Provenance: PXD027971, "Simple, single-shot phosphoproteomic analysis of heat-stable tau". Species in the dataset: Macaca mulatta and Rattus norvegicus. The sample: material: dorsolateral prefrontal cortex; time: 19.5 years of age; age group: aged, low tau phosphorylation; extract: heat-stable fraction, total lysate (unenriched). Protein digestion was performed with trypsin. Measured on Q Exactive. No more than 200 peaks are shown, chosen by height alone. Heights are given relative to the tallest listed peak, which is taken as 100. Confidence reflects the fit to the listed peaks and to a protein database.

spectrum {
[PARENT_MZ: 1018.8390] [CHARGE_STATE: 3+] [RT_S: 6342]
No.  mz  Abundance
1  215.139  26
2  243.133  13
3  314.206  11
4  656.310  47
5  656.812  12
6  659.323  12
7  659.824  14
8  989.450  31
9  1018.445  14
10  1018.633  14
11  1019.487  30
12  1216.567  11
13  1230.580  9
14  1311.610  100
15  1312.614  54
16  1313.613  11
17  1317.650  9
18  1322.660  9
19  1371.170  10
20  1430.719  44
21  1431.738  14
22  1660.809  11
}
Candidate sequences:
* LEAPPSPSLGSGLGTEHLPPQPTESSSPER (prob. 60%)
Precursor neutral mass: 3053.495 Da
Marked peaks: [(989.450, "y9"), (1311.610, "y12"), (656.310, "y12(2+)"), (1371.170, "y27(2+)"), (243.133, "b2"), (215.139, "a2"), (656.812, "y12(2+) 13C"), (1312.614, "y12 13C"), (1313.613, "y12 13C2")]